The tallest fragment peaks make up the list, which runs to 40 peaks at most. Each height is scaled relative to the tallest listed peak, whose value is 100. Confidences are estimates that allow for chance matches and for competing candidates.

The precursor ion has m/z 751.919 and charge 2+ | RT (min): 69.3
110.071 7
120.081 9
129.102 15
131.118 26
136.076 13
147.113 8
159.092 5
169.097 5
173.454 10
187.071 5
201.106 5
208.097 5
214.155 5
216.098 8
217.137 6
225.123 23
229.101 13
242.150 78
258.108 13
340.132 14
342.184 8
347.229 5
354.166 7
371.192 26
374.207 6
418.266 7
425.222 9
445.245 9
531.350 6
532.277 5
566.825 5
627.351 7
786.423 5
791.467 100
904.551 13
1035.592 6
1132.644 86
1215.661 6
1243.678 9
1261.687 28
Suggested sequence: LQEPMIPYLASIK
Probability correct: 0.99
Also possible: -
Modified residues: none; Calculated mass: 1501.8214 Da; Share of listed intensity explained: 80%; Protein's organism: Sulfurospirillum multivorans; Residues whose order the peaks leave open: L1-Q2, P7-Y8, S11-I12
Ions assigned: y(1) = 147.113, y(3) = 347.229, y(4) = 418.266, y(5) = 531.350, y(7) = 791.467, y(8) = 904.551, y(9) = 1035.592, y(10) = 1132.644, y(10)++ = 566.825, y(11) = 1261.687, b(2) = 242.150, b(3) = 371.192, y(1)-H2O = 129.102, y(11)-H2O = 1243.678, b(2)-NH3 = 225.123, b(3)-NH3 = 354.166, a(2) = 214.155, int(PM-CO) = 201.106, int(PM) = 229.101, int(QE) = 258.108, int(PMI) = 342.184, int(IPY) = 374.207, int(PYLA) = 445.245, int(PYLAS) = 532.277, immonium Y = 136.076

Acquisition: Species listed for the study: Sulfurospirillum multivorans and Sulfurospirillum cavolei NBRC 109482. Conditions of this sample: material: cells; extract: crude extract, short SDS gel cleanup. The proteins were cleaved with trypsin. Spectra were acquired by HCD fragmentation; the instrument was Orbitrap Fusion.